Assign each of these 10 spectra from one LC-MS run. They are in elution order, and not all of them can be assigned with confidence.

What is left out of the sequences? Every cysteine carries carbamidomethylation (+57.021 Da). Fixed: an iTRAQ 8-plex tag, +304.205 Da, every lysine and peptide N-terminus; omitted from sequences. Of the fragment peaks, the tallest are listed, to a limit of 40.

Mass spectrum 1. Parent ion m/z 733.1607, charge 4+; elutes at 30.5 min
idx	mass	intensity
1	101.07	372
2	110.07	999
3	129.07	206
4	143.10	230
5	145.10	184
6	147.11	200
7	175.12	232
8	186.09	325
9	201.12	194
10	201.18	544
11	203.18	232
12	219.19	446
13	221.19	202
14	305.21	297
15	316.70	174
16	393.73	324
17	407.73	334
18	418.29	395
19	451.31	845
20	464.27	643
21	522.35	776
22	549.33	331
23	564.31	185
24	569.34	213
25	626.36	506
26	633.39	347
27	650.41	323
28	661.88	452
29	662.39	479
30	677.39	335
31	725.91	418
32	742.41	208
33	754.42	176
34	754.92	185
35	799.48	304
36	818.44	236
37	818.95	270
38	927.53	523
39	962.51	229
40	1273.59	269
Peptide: IMIHQPLGGAQGQATDIEIQAK at M+2
Conf.: 98%
Mods: only the fixed ones | Chemical formula: C114[13C]14H215N35[15N]2O38S | Monoisotopic mass: 2926.6160 Da | Matched intensity: 65% | Bond coverage: 13 of 21 | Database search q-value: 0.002 | From protein: ATP-dependent Clp protease proteolytic subunit (clpP, B0JSW5) | Residues: 118-139 | Taxon: Microcystis aeruginosa
Assignments: Imm-Q (101.07), Imm-H (110.07), GA internal (129.07), QG internal (186.09), whole tag (305.21), b1+ (418.29), y1+ (451.31), b5++ (464.27), y2+ (522.35), b2+ (549.33), b7++ (569.34), b9++ (626.36), y3-NH3+ (633.39), y3+ (650.41), b10++ (661.88), b11++ (725.91), b12++ (754.42), b12++ isotope (754.92), b4+ (799.48), b13++ (818.44), b13++ isotope (818.95), b5+ (927.53)

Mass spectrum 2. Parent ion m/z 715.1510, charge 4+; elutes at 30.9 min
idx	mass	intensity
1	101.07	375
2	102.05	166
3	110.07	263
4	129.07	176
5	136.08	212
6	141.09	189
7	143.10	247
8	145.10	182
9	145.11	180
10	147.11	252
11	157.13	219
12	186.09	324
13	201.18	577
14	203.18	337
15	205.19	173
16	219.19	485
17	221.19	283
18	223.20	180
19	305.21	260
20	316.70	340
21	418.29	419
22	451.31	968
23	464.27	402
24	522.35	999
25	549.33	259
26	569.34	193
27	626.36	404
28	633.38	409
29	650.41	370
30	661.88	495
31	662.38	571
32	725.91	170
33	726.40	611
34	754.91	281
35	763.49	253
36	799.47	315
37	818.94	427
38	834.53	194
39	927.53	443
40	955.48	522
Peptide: IMIHQPLGGAQ[Deamidated]GQASDIAIQAK at M+1
Conf.: 80%
Not ruled out: IMIHQPLGGAQGQ[Deamidated]ASDIAIQAK at M+1 (prob. 10%)
From protein: ATP-dependent Clp protease proteolytic subunit (clpP, B0JL95) | Residues: 148-169 | Taxon: Microcystis aeruginosa
Assignments, assuming the first: Imm-Q (101.07), Imm-H (110.07), GA internal (129.07), GQ internal (186.09), whole tag (305.21), b1+ (418.29), y1+ (451.31), b5++ (464.27), y2+ (522.35), b2+ (549.33), b7++ (569.34), b9++ (626.36), y3-NH3+ (633.38), y3+ (650.41), b10++ (661.88), b10++ isotope (662.38), b11++ (726.40), b12++ (754.91), y4+ (763.49), b4+ (799.47), b13++ (818.94), y5+ (834.53), b5+ (927.53), b16++ (955.48)

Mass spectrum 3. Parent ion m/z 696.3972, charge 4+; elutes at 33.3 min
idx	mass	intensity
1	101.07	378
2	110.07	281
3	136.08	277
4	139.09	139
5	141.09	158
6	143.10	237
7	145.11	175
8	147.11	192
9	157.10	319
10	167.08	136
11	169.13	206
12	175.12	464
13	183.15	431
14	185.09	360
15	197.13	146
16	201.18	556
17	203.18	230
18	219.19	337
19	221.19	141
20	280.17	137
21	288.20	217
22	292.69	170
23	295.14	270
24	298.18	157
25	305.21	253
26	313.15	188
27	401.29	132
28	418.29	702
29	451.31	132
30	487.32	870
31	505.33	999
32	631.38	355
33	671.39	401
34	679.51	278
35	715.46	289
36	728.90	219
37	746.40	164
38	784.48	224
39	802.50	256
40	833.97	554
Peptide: LSPISPSQPIDYKDTELLR at M+2
Conf.: 98%
Mods: only the fixed ones | Chemical formula: C111[13C]14H206N30[15N]2O38 | Monoisotopic mass: 2779.5581 Da | Matched intensity: 69% | Bond coverage: 12 of 18 | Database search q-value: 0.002 | From protein: Small ribosomal subunit protein bS18 (rpsR, B0JVN4) | Residues: 8-26 | Taxon: Microcystis aeruginosa
Assignments: Imm-Q (101.07), Imm-Y (136.08), SP-CO internal (157.10), SP-H2O internal (167.08), y1+ (175.12), SP internal (185.09), SPI-H2O internal (280.17), y2+ (288.20), PSQ-H2O internal (295.14), SPI internal (298.18), whole tag (305.21), PSQ internal (313.15), y3+ (401.29), b1+ (418.29), b2-H2O+ (487.32), b2+ (505.33), y5+ (631.38), y8++ (671.39), b4+ (715.46), y9++ (728.90), y6+ (746.40), b5-H2O+ (784.48), b5+ (802.50), y11++ (833.97)

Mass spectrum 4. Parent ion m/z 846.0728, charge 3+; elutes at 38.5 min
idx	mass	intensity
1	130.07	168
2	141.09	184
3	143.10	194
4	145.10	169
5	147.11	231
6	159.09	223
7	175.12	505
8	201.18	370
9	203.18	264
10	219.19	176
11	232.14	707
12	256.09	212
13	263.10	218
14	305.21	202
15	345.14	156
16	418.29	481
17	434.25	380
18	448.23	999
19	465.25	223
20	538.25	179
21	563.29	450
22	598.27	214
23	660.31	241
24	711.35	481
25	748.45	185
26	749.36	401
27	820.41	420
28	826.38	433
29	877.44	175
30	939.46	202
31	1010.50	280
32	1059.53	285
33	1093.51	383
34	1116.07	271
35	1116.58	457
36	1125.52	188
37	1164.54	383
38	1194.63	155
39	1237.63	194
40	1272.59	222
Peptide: EEWAGTDAVFDAIDINHDGR at M+1
Conf.: 99%
Mods: only the fixed ones | Chemical formula: C103[13C]7H163N30[15N]O38 | Monoisotopic mass: 2534.1980 Da | Matched intensity: 49% | Bond coverage: 15 of 19 | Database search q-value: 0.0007 | From protein: Transaldolase (tal, B0JSK1) | Residues: 353-372 | Taxon: Microcystis aeruginosa
Assignments: Imm-W (159.09), y1+ (175.12), y2+ (232.14), FD internal (263.10), AGTD internal (345.14), b1+ (434.25), b2+ (563.29), y5+ (598.27), y6+ (711.35), b4+ (820.41), y7+ (826.38), b5+ (877.44), y8+ (939.46), y9+ (1010.50), b7+ (1093.51), y10+ (1125.52), b8+ (1164.54), y11+ (1272.59)

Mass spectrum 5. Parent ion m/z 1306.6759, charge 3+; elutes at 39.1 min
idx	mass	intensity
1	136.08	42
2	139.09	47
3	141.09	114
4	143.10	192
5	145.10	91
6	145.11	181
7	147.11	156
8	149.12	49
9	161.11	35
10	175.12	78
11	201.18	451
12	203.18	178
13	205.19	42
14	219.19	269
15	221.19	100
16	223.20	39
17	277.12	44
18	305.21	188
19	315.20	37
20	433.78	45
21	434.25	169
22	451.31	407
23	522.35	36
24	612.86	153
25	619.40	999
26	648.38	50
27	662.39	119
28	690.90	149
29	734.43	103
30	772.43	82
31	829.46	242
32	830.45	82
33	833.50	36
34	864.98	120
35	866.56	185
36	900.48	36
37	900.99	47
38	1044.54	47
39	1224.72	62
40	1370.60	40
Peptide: EKPFNVGYNAATGEFSDMFEAGIVDPAK at M+1
Conf.: 90%
Mods: only the fixed ones | Chemical formula: C156[13C]21H270N41[15N]3O53S | Monoisotopic mass: 3916.0121 Da | Matched intensity: 58% | Bond coverage: 14 of 27 | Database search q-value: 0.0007 | From protein: Chaperonin GroEL (groEL1, B0JUI2) | Residues: 471-498 | Taxon: Microcystis aeruginosa
Assignments: Imm-Y (136.08), EF internal (277.12), whole tag (305.21), b2++ (433.78), b1+ (434.25), y1+ (451.31), y2+ (522.35), b5++ (612.86), y3+ (619.40), b6++ (662.39), b7++ (690.90), y4+ (734.43), b8++ (772.43), b9++ (829.46), y5+ (833.50), b10++ (864.98), b2+ (866.56), b11++ (900.48), b5+ (1224.72)

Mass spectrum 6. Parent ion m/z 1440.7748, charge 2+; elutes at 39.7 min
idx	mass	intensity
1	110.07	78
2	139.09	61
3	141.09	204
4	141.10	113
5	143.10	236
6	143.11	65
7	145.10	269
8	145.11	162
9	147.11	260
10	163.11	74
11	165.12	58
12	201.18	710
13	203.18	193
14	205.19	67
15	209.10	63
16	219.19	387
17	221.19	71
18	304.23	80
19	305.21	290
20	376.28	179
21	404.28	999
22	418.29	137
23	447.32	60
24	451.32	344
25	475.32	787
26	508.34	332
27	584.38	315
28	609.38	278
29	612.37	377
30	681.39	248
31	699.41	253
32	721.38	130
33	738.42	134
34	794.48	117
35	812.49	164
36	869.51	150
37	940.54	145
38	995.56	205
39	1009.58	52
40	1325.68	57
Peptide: VAHSIGASVEGELGCLGSLETGK at M+1
Conf.: 99%
Mods: only the fixed ones | Chemical formula: C109[13C]14H207N33[15N]2O41S | Monoisotopic mass: 2878.5320 Da | Matched intensity: 65% | Bond coverage: 14 of 22 | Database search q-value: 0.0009 | From protein: Fructose-1,6-bisphosphate aldolase (fbaA, B0JLP5) | Residues: 131-153 | Taxon: Microcystis aeruginosa
Assignments: Imm-H (110.07), AH internal (209.10), whole tag (305.21), a1+ (376.28), b1+ (404.28), a2+ (447.32), y1+ (451.32), b2+ (475.32), y2+ (508.34), a3+ (584.38), y3+ (609.38), b3+ (612.37), b4-H2O+ (681.39), b4+ (699.41), b12++ (721.38), y4+ (738.42), b5-H2O+ (794.48), b5+ (812.49), b6+ (869.51), b7+ (940.54), y7+ (995.56), b8-H2O+ (1009.58), y10+ (1325.68)

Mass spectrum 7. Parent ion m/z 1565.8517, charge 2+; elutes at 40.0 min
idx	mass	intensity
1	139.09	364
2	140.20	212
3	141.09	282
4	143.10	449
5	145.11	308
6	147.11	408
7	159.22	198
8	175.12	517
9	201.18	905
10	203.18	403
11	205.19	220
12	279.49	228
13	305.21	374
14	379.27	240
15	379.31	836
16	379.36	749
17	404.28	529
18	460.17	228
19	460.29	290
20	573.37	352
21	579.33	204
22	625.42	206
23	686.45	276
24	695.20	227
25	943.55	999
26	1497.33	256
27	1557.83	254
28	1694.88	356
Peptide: VNKLEQDQFCISDQEILTLAR at M+2
Conf.: 85%
Not ruled out: none of these (prob. 15%)
Mods: only the fixed ones | Chemical formula: C122[13C]14H226N36[15N]2O43S | Monoisotopic mass: 3127.6797 Da | Matched intensity: 33% | Bond coverage: 6 of 20 | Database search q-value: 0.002 | From protein: Phosphoenolpyruvate synthase (MAE_02620, B0JM67) | Residues: 294-314 | Taxon: Microcystis aeruginosa
Assignments: y1+ (175.12), whole tag (305.21), b1+ (404.28), SDQE internal (460.17), y4+ (460.29), y5+ (573.37), y6+ (686.45), y8+ (943.55)

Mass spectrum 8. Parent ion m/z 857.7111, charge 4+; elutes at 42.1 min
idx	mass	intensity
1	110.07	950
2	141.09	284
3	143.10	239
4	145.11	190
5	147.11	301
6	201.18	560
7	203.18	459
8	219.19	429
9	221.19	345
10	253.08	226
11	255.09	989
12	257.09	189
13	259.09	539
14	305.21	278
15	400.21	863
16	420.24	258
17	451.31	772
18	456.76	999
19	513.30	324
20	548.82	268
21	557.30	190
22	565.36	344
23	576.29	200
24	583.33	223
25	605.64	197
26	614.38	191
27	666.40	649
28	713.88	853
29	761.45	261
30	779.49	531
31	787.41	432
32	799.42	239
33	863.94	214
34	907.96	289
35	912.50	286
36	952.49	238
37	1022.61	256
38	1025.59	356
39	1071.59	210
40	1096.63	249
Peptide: DHLELIASENFTSAAVMAAQGSVLTNK at M+2
Conf.: 98%
Mods: only the fixed ones | Chemical formula: C135[13C]14H245N39[15N]2O48S | Monoisotopic mass: 3424.8122 Da | Matched intensity: 60% | Bond coverage: 14 of 26 | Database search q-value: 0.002 | From protein: Serine hydroxymethyltransferase (glyA, B0JPX8) | Residues: 29-55 | Taxon: Microcystis aeruginosa
Assignments: Imm-H (110.07), b4++ (400.21), b1+ (420.24), y1+ (451.31), b5++ (456.76), b6++ (513.30), b7++ (548.82), b2+ (557.30), y2+ (565.36), b8-H2O++ (583.33), y3+ (666.40), b10++ (713.88), y4+ (779.49), b11++ (787.41), b4+ (799.42), b14-H2O++ (907.96), b5+ (912.50), b15++ (952.49), y7+ (1022.61), b6+ (1025.59), b7+ (1096.63)

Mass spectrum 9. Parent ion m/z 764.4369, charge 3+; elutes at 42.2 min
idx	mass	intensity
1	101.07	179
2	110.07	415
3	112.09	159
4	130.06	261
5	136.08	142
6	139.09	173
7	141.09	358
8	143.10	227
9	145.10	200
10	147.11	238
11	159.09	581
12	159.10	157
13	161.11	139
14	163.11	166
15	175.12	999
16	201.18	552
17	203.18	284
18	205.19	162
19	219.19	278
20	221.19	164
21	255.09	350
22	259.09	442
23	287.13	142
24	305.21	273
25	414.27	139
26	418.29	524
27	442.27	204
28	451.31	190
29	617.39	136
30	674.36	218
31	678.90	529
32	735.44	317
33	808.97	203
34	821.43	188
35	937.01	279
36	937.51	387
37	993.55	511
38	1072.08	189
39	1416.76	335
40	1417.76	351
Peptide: LAQTRPTAVNLFWAIER at M+1
Conf.: 90%
Mods: only the fixed ones | Chemical formula: C98[13C]7H168N29[15N]O27 | Monoisotopic mass: 2289.2900 Da | Matched intensity: 47% | Bond coverage: 7 of 16 | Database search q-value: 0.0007 | From protein: Methylthioribose-1-phosphate isomerase (mtnA, B0JPT8) | Residues: 93-109 | Taxon: Microcystis aeruginosa
Assignments: Imm-Q (101.07), Imm-R-NH3 (112.09), Imm-W (159.09), y1+ (175.12), y2-NH3+ (287.13), b1+ (418.29), b3+ (617.39), y5+ (674.36), b10++ (678.90), b11++ (735.44), b12++ (808.97), y6+ (821.43), y16++ (937.01), y16++ isotope (937.51), y12+ (1416.76), y12+ isotope (1417.76)

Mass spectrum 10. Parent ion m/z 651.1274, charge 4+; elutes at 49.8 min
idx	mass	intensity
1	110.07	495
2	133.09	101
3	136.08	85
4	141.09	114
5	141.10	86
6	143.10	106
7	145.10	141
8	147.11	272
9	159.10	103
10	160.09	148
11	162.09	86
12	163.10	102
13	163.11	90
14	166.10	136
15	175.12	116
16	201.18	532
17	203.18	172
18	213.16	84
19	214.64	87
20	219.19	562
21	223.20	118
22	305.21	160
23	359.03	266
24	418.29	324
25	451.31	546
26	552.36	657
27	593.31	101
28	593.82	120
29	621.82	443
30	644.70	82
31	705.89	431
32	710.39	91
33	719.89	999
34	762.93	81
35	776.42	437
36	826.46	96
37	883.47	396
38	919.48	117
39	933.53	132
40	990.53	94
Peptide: IAEMLAHDGPVLVN[Deamidated]AIVTK at M+1
Conf.: 85%
Not ruled out: none of these (prob. 15%)
Mods: deamidation on N14 | Chemical formula: C103[13C]14H198N28[15N]2O33S | Monoisotopic mass: 2599.4869 Da | Matched intensity: 53% | Bond coverage: 9 of 18 | From protein: Acetolactate synthase (ilvG, B0JX05) | Residues: 545-563 | Taxon: Microcystis aeruginosa
Assignments: Imm-H (110.07), VL internal (213.16), whole tag (305.21), b1+ (418.29), y1+ (451.31), y2+ (552.36), b8++ (593.31), b8++ isotope (593.82), b9++ (621.82), b11++ (719.89), b12++ (776.42), b14++ (883.47), b6+ (933.53)

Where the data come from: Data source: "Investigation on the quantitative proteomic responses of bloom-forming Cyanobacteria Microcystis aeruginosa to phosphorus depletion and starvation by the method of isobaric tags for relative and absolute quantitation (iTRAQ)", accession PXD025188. The material is from Microcystis aeruginosa. Cells ground in liquid nitrogen, TCA/acetone precipitation, SDT lysis, FASP trypsin digestion, 8-plex iTRAQ labelling, pooled, SCX fractionation into 15 fractions, C18 nanoLC-MS/MS (60 min) on Q Exactive, positive mode, top-10 HCD. The protein sample was treated with trypsin for digestion. MS2 spectra: HCD, acquired on Q Exactive HF.